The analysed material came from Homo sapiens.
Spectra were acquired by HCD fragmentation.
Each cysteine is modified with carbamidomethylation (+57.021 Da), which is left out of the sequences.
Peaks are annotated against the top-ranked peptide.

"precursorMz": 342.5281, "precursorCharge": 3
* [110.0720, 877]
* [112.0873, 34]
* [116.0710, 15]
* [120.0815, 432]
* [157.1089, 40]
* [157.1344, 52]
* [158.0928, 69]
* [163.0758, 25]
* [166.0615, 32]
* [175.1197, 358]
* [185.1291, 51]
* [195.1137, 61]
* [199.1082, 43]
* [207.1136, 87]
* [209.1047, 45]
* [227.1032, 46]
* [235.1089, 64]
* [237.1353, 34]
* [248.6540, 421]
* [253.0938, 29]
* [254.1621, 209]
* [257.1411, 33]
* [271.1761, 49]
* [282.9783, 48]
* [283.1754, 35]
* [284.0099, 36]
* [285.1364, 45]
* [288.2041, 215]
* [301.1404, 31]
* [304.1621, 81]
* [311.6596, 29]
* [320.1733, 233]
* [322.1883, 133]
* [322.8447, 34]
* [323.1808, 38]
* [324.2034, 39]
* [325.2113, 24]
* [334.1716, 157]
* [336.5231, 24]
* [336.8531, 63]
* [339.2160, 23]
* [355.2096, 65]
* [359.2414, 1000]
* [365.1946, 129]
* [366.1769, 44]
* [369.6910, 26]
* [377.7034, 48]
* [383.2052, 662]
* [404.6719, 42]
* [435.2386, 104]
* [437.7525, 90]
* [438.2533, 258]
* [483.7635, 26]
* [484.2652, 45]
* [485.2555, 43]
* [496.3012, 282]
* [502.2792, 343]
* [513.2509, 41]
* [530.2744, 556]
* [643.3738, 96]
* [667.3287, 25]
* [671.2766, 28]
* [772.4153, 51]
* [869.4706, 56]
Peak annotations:
immonium H 110.0720
immonium R-NH3 112.0873
immonium F 120.0815
y1-H2O 157.1089
int AL-CO 157.1344
y1-NH3 158.0928
y1 175.1197
int AL 185.1291
int PE-CO 199.1082
int HA 209.1047
int PE 227.1032
b2-NH3 237.1353
y4 2+ 248.6540
b2 254.1621
int FH-CO 257.1411
y2-NH3 271.1761
int FH 285.1364
y2 288.2041
y5 2+ 322.1883
b5 2+ 334.1716
prec-H2O 3+ 336.5231
prec-NH3 3+ 336.8531
a3 355.2096
y3 359.2414
b3-H2O 365.1946
b3-NH3 366.1769
b6 2+ 369.6910
y6-H2O 2+ 377.7034
b3 383.2052
y7 2+ 435.2386
y4 496.3012
a4 502.2792
b4-NH3 513.2509
b4 530.2744
y5 643.3738
b5 667.3287
y6 772.4153
y7 869.4706
Matches:
#1 RPEFHALR [confident]
Molecular formula: C46H72N16O11
Theoretical neutral mass: 1024.5566 Da
Intensity explained: 82%
Bonds covered: 7 of 7
Protein: Aminoacylase-1 (ACY1, Q03154)
Species: Homo sapiens
Measured neutral mass: 1024.562 Da